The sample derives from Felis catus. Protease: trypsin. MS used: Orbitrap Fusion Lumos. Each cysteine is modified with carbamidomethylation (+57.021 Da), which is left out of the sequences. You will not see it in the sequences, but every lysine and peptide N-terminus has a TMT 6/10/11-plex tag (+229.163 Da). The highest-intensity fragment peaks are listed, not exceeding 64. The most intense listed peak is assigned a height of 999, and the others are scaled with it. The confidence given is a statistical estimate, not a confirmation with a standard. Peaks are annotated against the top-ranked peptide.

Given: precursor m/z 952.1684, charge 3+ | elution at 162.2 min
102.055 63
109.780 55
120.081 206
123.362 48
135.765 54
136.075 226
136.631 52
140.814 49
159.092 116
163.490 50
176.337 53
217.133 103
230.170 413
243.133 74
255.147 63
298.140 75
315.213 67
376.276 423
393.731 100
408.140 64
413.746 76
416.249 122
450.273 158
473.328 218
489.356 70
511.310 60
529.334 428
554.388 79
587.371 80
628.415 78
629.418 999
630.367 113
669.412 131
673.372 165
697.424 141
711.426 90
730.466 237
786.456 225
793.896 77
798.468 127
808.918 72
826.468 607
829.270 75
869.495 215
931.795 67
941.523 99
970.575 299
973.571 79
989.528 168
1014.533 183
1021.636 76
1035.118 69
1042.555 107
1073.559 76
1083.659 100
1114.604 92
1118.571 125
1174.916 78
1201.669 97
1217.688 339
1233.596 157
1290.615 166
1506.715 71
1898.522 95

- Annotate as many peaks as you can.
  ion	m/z
y_1+ +K	376.276
y_4+ +PGV	629.418
y_4++	315.213
y_5+ +T	730.466
y_7+ +GW	973.571
y_9+ +PF	1217.688
b_1+ +W	416.249
b_2+ +L	529.334
b_4+ +PA	697.424
b_5+ +E	826.468
b_6+ +Y	989.528
b_7+ +E	1118.571
b_8+ +D	1233.596
b_9+ +G	1290.615
b_11-H2O+	1506.715
a_5+	798.468
internal PAE	298.140
internal YED	408.140
Imm-E	102.055
Imm-F	120.081
Imm-Y	136.075
Imm-W	159.092
cleaved tag	230.170

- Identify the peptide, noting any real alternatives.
  WLPAEYEDGFSLPFGWTPGVK 99%

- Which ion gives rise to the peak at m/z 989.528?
  m/z 989.528 = b_6+; the first 6 residues (WLPAEY), charge 1+.

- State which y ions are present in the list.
  y1, y4, y5, y7 and y9.

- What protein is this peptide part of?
  Myeloperoxidase (MPO, A0ABI7ZAM4), residues 173 to 193; it is shared, with other genes numbering 1.

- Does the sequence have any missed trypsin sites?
  None.